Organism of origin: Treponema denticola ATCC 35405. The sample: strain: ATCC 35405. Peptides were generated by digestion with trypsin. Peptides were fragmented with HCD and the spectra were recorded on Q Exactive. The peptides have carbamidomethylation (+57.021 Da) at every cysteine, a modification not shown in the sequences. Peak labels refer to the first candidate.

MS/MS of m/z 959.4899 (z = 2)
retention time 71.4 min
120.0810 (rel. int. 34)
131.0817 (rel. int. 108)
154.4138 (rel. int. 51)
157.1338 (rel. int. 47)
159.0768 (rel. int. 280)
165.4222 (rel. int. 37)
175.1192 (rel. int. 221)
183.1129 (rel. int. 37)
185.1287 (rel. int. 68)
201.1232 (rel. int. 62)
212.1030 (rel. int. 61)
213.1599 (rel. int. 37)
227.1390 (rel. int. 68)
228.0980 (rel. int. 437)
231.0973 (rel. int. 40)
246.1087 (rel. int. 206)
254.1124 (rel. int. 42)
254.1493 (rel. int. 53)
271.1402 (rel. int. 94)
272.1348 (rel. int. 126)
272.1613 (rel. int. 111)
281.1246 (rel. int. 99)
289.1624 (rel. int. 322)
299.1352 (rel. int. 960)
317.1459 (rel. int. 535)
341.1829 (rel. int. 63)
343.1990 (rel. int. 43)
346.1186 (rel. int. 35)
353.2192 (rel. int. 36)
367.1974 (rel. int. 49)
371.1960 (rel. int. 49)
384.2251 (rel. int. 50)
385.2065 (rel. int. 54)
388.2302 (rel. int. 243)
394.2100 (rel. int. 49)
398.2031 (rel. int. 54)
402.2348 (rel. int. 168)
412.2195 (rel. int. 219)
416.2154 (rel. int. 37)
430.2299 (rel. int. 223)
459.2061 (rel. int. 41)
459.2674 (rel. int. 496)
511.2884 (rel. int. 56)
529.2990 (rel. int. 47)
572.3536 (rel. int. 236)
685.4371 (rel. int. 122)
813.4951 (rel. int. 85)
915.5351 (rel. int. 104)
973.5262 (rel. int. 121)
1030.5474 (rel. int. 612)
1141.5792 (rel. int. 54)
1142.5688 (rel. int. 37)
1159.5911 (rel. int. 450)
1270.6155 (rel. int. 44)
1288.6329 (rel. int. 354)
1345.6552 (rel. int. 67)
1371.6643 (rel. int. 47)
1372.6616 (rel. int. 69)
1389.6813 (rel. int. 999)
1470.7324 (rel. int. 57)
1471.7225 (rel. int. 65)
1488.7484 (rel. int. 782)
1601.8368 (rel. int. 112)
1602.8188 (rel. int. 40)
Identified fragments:
131.08  a2
157.13  int AI-CO
159.08  b2
175.12  y1
183.11  int VT-H2O
185.13  int AI
201.12  int VT
213.16  int IV
228.10  b3-H2O
231.10  int TE
246.11  b3
254.15  int SAI-H2O
272.13  y2-NH3
272.16  int SAI
289.16  y2
299.14  b4-H2O
317.15  b4
343.20  int ASAI
346.12  int GCQ
388.23  y3
402.23  a5
412.22  b5-H2O
430.23  b5
459.21  int VTEE
459.27  y4
511.29  b6-H2O
529.30  b6
572.35  y5
685.44  y6
813.50  y7
973.53  y8
1030.55  y9
1141.58  y10-H2O
1142.57  y10-NH3
1159.59  y10
1270.62  y11-H2O
1288.63  y11
1371.66  y12-H2O
1372.66  y12-NH3
1389.68  y12
1470.73  y13-H2O
1471.72  y13-NH3
1488.75  y13
1601.84  y14
Likeliest peptide: SASAIVTEEGCQLLAVNR
How sure: firm, 99%
PTMs: only the fixed ones
Elemental formula: C79H136N24O29S
Monoisotopic mass: 1916.9626 Da
Mass error: +1.4 ppm
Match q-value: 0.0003
Protein's organism: Treponema denticola
Measured neutral mass: 1916.965 Da